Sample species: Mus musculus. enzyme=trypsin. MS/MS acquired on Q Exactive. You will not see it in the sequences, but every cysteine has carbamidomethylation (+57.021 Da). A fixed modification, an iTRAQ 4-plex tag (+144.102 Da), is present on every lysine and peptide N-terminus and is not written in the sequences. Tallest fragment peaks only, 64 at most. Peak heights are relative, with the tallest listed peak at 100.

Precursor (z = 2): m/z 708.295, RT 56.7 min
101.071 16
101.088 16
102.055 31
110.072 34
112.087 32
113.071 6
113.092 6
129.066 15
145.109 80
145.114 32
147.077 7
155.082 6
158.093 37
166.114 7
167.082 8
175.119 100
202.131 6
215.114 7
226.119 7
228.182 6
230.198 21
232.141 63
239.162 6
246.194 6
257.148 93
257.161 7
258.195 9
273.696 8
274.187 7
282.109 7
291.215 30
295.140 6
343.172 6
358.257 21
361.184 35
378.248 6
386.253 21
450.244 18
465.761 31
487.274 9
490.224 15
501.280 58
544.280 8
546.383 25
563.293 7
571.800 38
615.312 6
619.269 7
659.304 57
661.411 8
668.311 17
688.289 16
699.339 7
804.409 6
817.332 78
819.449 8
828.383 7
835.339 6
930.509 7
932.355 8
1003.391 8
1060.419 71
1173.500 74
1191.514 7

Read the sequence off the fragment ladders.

The uncharged mass of the precursor at m/z 708.295 (2+) is 1414.575 Da.

The y series goes from the C-terminus, and its starting value is water plus a proton (19.018):
y1 175.119: +156.101 = R
y2 232.141: +57.022 = G
y3 361.184: +129.043 = E
y4 490.224: +129.040 = E
y5 619.269: +129.045 = E
Last y ion to whole peptide (MH+): 796.31 = unidentified residues

b ions, from the N-terminus, starting at a proton (1.007):
b1 258.195: +257.188 = L/I with the terminal +144.10
b(n) 386.253: +128.058 = possibly Q, or A + G
b(n) 501.280: +115.027 = D

Across the two ladders, b 501.280 to the complement of y 619.269: 296.04 = unidentified residues

The steps fix L{128.058}D{296.04}EEEGR, where a mass stands for residues that they leave open. L is written for L/I.

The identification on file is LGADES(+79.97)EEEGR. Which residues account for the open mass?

128.058 = GA (calculated 128.059)
296.04 = ES(+79.97) (calculated 296.041)
Whole peptide: calculated 1414.574 Da, measured 1414.575.

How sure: 0.99
Fragment annotation: 101.071 [internal GA-CO] | 102.055 [imm E] | 112.087 [imm R-NH3] | 113.092 [imm R-NH3 13C] | 129.066 [internal GA] | 145.109 [cleaved tag] | 158.093 [y1-NH3] | 175.119 [y1] | 215.114 [y2-NH3] | 230.198 [a1] | 232.141 [y2] | 258.195 [b1] | 343.172 [y3-H2O] | 358.257 [a3] | 361.184 [y3] | 386.253 [b3] | 490.224 [y4] | 501.280 [b4] | 619.269 [y5] | 659.304 [p-H3PO4 2+] | 688.289 [y6-H3PO4] | 699.339 [b6-H3PO4] | 817.332 [y7-H3PO4] | 828.383 [b7-H3PO4] | 932.355 [y8-H3PO4] | 1003.391 [y9-H3PO4] | 1060.419 [y10-H3PO4]